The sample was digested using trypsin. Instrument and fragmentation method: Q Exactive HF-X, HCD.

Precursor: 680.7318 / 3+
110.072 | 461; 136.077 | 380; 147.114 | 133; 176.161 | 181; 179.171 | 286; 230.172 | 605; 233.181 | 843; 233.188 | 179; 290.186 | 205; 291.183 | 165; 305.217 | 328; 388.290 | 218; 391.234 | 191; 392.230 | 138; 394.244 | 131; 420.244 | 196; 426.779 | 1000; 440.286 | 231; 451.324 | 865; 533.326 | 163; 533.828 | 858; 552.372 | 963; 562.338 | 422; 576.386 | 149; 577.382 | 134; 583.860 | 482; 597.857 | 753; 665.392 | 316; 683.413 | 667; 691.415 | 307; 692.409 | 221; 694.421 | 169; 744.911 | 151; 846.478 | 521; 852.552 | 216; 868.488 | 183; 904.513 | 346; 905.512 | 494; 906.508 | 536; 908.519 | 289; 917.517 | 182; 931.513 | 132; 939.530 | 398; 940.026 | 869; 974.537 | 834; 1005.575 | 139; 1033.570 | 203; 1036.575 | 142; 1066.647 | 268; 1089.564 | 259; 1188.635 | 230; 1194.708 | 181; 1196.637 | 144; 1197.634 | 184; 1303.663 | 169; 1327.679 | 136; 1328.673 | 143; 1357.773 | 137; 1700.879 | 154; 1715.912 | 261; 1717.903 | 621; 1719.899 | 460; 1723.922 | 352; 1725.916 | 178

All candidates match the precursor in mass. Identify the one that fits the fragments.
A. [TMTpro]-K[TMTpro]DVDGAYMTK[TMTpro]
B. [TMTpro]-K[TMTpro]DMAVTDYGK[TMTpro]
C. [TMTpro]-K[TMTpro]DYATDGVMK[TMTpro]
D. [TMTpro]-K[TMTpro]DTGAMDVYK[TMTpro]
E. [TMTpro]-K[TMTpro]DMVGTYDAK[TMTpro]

A, i.e. [TMTpro]-K[TMTpro]DVDGAYMTK[TMTpro]. The b and y ion matches total 18 for A, 5 for B, 5 for C, 5 for D and 5 for E.

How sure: high
Marked peaks:
b2(2+)	426.779
y2	552.372
y1	451.324
b4(2+)	533.828
y6	974.537
b6(2+)	597.857
y3	683.413
y4	846.478
b5(2+)	562.338
imm Y	136.077
whole tag	305.217
b4	1066.647
y7	1089.564
y8	1188.635
b2	852.552
y5	917.517
b6	1194.708
y9	1303.663
b8(2+)	744.911
b7	1357.773